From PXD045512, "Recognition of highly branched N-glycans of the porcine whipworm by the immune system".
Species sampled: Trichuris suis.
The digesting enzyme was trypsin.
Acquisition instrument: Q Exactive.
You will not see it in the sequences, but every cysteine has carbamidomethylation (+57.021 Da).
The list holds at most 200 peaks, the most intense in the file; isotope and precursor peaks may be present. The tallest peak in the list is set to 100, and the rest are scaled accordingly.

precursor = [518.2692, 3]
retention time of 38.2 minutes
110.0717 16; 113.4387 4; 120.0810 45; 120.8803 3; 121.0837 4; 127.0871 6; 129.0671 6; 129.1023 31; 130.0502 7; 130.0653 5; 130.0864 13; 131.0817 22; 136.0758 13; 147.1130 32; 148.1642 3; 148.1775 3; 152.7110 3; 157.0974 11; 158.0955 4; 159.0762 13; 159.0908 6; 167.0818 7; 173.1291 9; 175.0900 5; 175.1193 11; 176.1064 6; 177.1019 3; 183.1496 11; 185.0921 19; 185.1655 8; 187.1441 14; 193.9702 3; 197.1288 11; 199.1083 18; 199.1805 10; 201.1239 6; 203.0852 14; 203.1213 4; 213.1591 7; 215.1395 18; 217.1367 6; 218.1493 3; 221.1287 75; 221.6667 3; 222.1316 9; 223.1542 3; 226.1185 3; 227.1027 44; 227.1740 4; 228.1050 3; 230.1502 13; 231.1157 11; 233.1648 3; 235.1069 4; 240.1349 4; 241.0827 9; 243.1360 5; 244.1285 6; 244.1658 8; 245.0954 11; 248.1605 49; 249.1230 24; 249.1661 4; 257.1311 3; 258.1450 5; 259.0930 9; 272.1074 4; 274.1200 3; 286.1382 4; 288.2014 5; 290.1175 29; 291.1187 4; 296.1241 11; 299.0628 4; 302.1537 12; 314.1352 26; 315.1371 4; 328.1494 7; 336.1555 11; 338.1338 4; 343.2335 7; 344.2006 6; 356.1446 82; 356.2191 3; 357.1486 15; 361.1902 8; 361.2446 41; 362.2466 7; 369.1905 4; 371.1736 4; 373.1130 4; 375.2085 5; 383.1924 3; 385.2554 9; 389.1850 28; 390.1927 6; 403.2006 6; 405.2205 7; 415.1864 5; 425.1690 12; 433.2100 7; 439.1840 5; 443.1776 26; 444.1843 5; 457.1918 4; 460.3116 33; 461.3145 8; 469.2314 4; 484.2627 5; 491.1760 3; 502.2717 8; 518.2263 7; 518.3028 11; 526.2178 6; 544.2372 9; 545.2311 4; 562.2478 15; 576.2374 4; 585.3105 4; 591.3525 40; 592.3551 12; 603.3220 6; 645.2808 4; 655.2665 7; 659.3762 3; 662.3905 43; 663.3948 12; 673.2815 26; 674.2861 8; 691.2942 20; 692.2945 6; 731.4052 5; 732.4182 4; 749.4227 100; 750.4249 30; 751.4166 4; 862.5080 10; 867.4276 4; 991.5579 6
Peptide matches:
1) TFSPEEISAMVLTK, secure, 99%
Modified residues: none; Formula: C69H113N15O23S; Explained intensity: 77%; Bonds covered: 12 of 13; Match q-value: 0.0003; Order not fixed by the main ion series: T1-F2
Peak identities: immonium F at 120.08, immonium F iso1 at 121.08, y1-H2O at 129.10, y1-NH3 at 130.09, int. SA-CO at 131.08, y1 at 147.11, int. SP-CO at 157.10, int. SA at 159.08, int. SP-H2O at 167.08, int. IS-CO at 173.13, int. AM-CO at 175.09, int. SP at 185.09, int. VL-CO at 185.17, int. LT-CO at 187.14, int. LT-H2O at 197.13, int. PE-CO at 199.11, int. IS at 201.12, int. AM at 203.09, int. VL at 213.16, int. LT at 215.14, a2 at 221.13, a2 iso1 at 222.13, int. PE at 227.10, int. PE iso1 at 228.11, y2-H2O at 230.15, b2-H2O at 231.12, int. FS at 235.11, int. EE-H2O at 241.08, int. EI at 243.14, y2 at 248.16, b2 at 249.12, y2 iso1 at 249.17, int. EE at 259.09, int. SAM-H2O at 272.11, int. SAM at 290.12, int. SAM iso1 at 291.12, int. SPE-H2O at 296.12, int. AMV at 302.15, int. SPE at 314.14, int. SPE iso1 at 315.14, b3 at 336.16, int. PEE-H2O at 338.13, y3-H2O at 343.23, int. MVL at 344.20, int. PEE at 356.14, int. PEE iso1 at 357.15, y3 at 361.24, y3 iso1 at 362.25, int. SAMV at 389.19, int. ISAM at 403.20, b4 at 433.21, int. SPEE at 443.18, int. SPEE iso1 at 444.18, y4 at 460.31, y4 iso1 at 461.31, int. PEEI at 469.23, b5-H2O at 544.24, b5 at 562.25, y5 at 591.35, y5 iso1 at 592.36, y6 at 662.39, y6 iso1 at 663.39, b6-H2O at 673.28, b6-H2O iso1 at 674.29, b6 at 691.29, b6 iso1 at 692.29, y7-H2O at 731.41, y7 at 749.42, y7 iso1 at 750.42, y8 at 862.51, y9 at 991.56